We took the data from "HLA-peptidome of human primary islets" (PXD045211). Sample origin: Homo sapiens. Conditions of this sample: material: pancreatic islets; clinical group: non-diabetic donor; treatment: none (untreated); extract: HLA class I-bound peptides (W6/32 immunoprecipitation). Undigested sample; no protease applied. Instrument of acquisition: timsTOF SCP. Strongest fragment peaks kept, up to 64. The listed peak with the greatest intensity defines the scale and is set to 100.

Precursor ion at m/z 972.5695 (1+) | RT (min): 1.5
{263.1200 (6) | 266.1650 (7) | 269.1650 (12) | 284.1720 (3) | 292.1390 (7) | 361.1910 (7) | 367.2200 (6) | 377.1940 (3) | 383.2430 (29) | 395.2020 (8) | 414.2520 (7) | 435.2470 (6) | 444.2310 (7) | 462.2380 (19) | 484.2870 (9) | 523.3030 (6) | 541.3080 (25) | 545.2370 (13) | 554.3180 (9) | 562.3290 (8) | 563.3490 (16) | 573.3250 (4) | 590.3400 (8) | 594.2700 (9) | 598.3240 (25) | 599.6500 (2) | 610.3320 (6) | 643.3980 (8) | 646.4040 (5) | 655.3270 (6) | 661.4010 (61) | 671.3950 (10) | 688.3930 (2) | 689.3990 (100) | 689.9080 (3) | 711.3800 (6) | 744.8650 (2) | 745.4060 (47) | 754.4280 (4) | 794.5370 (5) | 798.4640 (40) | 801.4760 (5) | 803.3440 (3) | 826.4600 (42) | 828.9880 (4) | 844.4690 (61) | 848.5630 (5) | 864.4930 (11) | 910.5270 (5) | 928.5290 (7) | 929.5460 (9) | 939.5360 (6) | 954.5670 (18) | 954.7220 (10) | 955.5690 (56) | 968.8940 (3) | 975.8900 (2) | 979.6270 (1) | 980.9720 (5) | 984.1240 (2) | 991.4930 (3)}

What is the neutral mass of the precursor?
From (m/z − 1.00728) × 1 we get 971.562 Da.

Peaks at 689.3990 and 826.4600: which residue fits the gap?
Gap 137.0610: histidine (H), residue mass 137.0589.

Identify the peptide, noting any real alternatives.
1) KVFGGTVHK (prob. 0.99)

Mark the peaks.
284.1720 (y2), 383.2430 (y3), 484.2870 (y4), 541.3080 (y5), 598.3240 (y6), 745.4060 (y7), 844.4690 (y8), 590.3400 (b6), 689.3990 (b7), 826.4600 (b8), 266.1650 (y2-H2O), 523.3030 (y5-H2O), 414.2520 (b4-H2O), 671.3950 (b7-H2O), 562.3290 (a6), 661.4010 (a7), 798.4640 (a8), 954.5670 (precursor-H2O), 361.1910 (int. VFGG), 395.2020 (int. GTVH)

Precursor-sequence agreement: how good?
The computed m/z is 972.5625; the error is therefore +7.2 ppm.

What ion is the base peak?
m/z 689.3990, ion b7, the first 7 residues (KVFGGTV), charge 1+.